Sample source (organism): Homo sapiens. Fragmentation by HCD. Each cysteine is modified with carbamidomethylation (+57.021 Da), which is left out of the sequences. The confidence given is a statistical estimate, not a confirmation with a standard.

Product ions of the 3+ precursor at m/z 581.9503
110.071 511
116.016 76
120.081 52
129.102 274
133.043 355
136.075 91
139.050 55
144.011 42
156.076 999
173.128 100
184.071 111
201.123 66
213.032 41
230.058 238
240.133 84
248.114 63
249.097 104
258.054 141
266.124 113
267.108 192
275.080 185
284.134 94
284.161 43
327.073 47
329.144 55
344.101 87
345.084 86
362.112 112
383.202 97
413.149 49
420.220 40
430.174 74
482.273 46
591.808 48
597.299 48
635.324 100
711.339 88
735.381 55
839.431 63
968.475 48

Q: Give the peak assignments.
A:
110.071 immonium H
133.043 a1
156.076 y1
173.128 int. SL-CO
201.123 int. SL
258.054 b2-NH3
266.124 y2-H2O
267.108 y2-NH3
275.080 b2
284.134 y2
329.144 int. NDV
344.101 b3-H2O
345.084 b3-NH3
362.112 b3
383.202 y3
420.220 y7 2+
482.273 y4
591.808 y10 2+
597.299 y5
635.324 y11 2+
711.339 y6
735.381 y13 2+
839.431 y7
968.475 y8

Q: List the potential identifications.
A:
* CNSLSTLEKNDVVQH	high, 99%

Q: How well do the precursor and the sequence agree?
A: With a calculated m/z of 581.9492, the error comes to +1.9 ppm.

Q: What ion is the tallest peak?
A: What appears at m/z 156.076 is y1, namely the last residue (H), charge 1+.

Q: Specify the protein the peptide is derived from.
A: Lysosome-associated membrane glycoprotein 2 (LAMP2, P13473), residues 153 to 167.